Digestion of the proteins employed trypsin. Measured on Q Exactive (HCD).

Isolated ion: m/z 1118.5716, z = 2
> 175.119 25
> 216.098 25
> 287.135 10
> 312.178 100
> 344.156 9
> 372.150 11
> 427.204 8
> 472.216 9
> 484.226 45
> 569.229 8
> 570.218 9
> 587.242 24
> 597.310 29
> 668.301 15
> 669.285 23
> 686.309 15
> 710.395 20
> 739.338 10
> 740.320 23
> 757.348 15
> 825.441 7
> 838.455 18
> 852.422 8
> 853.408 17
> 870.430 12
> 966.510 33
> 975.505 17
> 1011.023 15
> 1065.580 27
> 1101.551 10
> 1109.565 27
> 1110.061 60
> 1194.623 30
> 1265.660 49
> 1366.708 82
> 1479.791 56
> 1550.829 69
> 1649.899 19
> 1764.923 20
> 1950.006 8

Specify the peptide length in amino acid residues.
21 residues in total.

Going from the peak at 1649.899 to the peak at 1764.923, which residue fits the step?
The distance between the peaks is 115.024, which fits the residue mass of aspartate (D), 115.027.

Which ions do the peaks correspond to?
175.119 (y1), 312.178 (y2), 427.204 (y3), 484.226 (y4), 597.310 (y5), 710.395 (y6), 838.455 (y7), 966.510 (y8), 1065.580 (y9), 1194.623 (y10), 1265.660 (y11), 1366.708 (y12), 1479.791 (y13), 1550.829 (y14), 1649.899 (y15), 1764.923 (y16), 1950.006 (y18), 975.505 (y18(2+)), 1011.023 (y19(2+)), 216.098 (b2), 287.135 (b3), 344.156 (b4), 472.216 (b5), 587.242 (b6), 686.309 (b7), 757.348 (b8), 870.430 (b9), 569.229 (b6-18), 570.218 (b6-17), 668.301 (b7-18), 669.285 (b7-17), 739.338 (b8-18), 740.320 (b8-17), 852.422 (b9-18), 853.408 (b9-17), 1109.565 (parent-18(2+)), 1110.061 (parent-17(2+)), 372.150 (internal AGQD)

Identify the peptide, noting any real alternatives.
NTAGQDVALTAEVQQLLGDHR (confidence 0.99)

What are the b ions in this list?
b2, b3, b4, b5, b6, b7, b8 and b9.

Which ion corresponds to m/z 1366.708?
m/z 1366.708 corresponds to y12, i.e. the last 12 residues (TAEVQQLLGDHR), charge 1+.

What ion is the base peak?
The peak at m/z 312.178 is the ion y2, which here means the last 2 residues (HR), charge 1+.